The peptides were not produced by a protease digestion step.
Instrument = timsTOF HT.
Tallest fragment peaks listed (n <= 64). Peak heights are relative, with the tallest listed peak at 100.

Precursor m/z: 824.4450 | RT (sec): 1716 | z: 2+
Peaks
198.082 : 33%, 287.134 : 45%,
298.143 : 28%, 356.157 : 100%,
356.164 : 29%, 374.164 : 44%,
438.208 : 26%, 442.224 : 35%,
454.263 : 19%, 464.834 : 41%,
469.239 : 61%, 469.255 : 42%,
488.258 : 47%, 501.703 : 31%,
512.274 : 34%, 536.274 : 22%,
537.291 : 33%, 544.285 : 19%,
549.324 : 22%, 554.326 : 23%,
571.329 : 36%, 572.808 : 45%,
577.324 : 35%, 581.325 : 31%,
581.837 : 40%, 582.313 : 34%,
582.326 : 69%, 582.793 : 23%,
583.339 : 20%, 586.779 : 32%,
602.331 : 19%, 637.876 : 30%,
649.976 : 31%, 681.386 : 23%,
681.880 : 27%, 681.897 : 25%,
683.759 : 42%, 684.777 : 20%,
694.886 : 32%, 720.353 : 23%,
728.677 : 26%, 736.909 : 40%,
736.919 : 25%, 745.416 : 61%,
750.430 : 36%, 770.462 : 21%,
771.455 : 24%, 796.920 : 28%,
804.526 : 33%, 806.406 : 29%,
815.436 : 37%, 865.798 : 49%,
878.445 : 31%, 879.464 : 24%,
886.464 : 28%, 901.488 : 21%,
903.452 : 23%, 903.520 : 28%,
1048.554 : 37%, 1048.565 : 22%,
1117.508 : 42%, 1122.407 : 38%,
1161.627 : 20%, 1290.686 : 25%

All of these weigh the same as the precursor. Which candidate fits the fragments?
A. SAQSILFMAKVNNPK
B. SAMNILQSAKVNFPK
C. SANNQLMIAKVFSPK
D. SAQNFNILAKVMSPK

SAQSILFMAKVNNPK, choice A. Looking at matched b and y ions, we get 13 for A, 1 for B, 3 for C and 3 for D.

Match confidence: secure
Annotated peaks: 287.134 -> b3 | 356.157 -> b4-H2O | 374.164 -> b4 | 469.239 -> b5-H2O | 571.329 -> y5 | 572.808 -> y10-NH3²⁺ | 581.325 -> y10²⁺ | 582.326 -> b6-H2O | 637.876 -> y11²⁺ | 681.386 -> y12²⁺ | 736.909 -> y13-NH3²⁺ | 745.416 -> y13²⁺ | 770.462 -> y7 | 815.436 -> parent-H2O²⁺ | 878.445 -> b8 | 901.488 -> y8 | 1048.565 -> y9 | 1161.627 -> y10 | 1290.686 -> b12